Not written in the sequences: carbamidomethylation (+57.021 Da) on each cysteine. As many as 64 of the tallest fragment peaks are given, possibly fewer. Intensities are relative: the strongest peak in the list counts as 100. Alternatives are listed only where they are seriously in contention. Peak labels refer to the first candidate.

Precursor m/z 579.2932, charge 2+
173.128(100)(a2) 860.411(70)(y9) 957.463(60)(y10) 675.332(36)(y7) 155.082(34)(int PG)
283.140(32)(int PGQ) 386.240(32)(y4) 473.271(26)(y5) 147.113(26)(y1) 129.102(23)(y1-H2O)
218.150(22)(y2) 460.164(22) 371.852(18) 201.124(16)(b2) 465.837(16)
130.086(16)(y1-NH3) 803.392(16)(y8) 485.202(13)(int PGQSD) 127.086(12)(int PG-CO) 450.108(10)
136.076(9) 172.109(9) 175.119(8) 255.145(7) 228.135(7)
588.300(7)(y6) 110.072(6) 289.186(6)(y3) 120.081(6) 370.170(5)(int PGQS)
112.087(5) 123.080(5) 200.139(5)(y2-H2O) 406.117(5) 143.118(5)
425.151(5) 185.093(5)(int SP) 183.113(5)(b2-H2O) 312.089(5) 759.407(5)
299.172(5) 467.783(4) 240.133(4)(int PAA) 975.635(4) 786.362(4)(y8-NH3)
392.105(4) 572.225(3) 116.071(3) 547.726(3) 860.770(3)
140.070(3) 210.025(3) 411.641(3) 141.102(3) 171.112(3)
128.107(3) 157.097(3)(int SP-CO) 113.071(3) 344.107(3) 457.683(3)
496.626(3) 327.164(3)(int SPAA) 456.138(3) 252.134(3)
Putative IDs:
- SLPGQSDSPAAK (prob. 0.99)
PTMs: none
Molecular formula: C48H80N14O19
Calculated mass: 1156.5724 Da
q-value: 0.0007
From protein: Band 7 protein (SEA0027, Q54704)
Location: 402-413
Taxon: Synechococcus elongatus
Residues the ladder does not order: S1-L2

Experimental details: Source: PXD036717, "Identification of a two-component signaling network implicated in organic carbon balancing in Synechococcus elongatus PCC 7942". The specimen is from Synechococcus elongatus PCC 7942 = FACHB-805. Recorded for this sample: strain: PCC 7942; material: cells; genotype: sucrose export strain (CscB-SPS); extract: streptavidin-enriched biotinylated proteins; comparison: ManS-APEX2 bait versus parent strain without fusion. Digestion of the proteins employed trypsin. Instrument = Q Exactive. Multiply charged fragments may be listed at their singly charged m/z, since the data were charge-deconvoluted.